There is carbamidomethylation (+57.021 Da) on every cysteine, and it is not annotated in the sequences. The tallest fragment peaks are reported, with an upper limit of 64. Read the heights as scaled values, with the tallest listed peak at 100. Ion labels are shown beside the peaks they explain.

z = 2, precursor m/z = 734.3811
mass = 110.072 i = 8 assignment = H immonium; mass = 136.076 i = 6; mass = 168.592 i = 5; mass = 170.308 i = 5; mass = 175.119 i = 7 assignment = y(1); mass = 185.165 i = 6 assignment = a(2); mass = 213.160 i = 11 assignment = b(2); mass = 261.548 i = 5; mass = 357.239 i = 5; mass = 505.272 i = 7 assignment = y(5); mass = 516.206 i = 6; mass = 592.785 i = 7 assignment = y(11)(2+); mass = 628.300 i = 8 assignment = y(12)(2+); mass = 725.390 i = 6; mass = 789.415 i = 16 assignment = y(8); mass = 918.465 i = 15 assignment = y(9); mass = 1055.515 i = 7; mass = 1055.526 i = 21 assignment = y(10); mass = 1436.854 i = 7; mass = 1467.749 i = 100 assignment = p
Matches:
1. VLAEHEGNISATAR (very high)
Modified residues: none | Elemental formula: C61H102N20O22 | Mass error: -0.1 ppm | Share of listed intensity explained: 80% | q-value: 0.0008 | Source protein: Response regulator (DY940_17820, A0A077JQ99) | Residues: 153-166

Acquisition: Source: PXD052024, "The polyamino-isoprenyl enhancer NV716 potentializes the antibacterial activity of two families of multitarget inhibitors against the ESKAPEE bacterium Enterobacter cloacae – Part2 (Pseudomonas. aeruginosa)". The sample originates from Pseudomonas aeruginosa BWHPSA046. Sample conditions: strain: PAO1; material: total cell lysate; extract: streptavidin enrichment of desthiobiotin-clicked proteins. Protein digestion was performed with trypsin. Acquisition instrument: Q Exactive Plus. Peaks come from MaxQuant's processed lists, in which most multiply charged fragments are given as 1+.